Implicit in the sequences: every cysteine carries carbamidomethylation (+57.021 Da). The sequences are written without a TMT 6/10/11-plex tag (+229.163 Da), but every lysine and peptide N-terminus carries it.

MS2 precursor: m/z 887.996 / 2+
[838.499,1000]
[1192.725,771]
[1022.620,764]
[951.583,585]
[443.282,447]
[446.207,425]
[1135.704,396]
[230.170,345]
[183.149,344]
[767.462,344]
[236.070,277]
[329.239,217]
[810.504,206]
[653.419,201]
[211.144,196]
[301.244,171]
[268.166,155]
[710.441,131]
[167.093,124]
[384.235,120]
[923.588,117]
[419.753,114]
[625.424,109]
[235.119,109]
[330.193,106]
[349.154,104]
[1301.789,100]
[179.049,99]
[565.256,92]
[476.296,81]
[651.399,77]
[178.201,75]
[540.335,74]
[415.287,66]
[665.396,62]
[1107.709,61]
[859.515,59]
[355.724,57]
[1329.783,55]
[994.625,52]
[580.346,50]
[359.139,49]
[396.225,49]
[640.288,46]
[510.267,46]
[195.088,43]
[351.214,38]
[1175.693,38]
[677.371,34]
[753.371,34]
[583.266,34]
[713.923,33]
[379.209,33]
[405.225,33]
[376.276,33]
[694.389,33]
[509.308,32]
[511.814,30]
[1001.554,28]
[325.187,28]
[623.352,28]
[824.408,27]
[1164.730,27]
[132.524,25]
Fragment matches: 179.049 -> y1; 236.070 -> y2; 349.154 -> y3; 446.207 -> y4; 583.266 -> y5; 640.288 -> y6; 753.371 -> y7; 824.408 -> y8; 329.239 -> b1; 443.282 -> b2; 540.335 -> b3; 653.419 -> b4; 710.441 -> b5; 767.462 -> b6; 838.499 -> b7; 951.583 -> b8; 1022.620 -> b9; 1135.704 -> b10; 1192.725 -> b11; 1329.783 -> b12; 665.396 -> b12++; 713.923 -> b13++; 1175.693 -> b11-NH3; 301.244 -> a1; 415.287 -> a2; 625.424 -> a4; 810.504 -> a7; 923.588 -> a8; 994.625 -> a9; 1107.709 -> a10; 1164.730 -> a11; 1301.789 -> a12; 167.093 -> GH-CO internal; 183.149 -> PL-CO internal; 195.088 -> GH internal; 211.144 -> PL internal; 235.119 -> HP internal; 268.166 -> PLG internal; 325.187 -> NPL internal; 379.209 -> ALGH internal; 396.225 -> PLGGA internal; 405.225 -> LGHP internal; 509.308 -> PLGGAI internal; 230.170 -> cleaved tag
Top candidate: VNPLGGAIALGHPLGC
Confidence: 99%
Theoretical neutral mass: 1773.9763 Da; Intensity explained: 88%; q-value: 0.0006; Precursor neutral mass: 1773.977 Da; Order taken from the database: none

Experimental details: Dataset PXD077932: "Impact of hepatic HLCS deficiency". The analysed material came from Mus musculus. Sample details: run type: fraction series; material: liver; genotype: Hlcs floxed; time: 24 h fasted; tmt mix: eGFP-injected control and iCre-injected Hlcs liver knockout; fraction: 11. The proteins had been digested by trypsin. Recorded with HCD fragmentation (instrument: Orbitrap Fusion Lumos).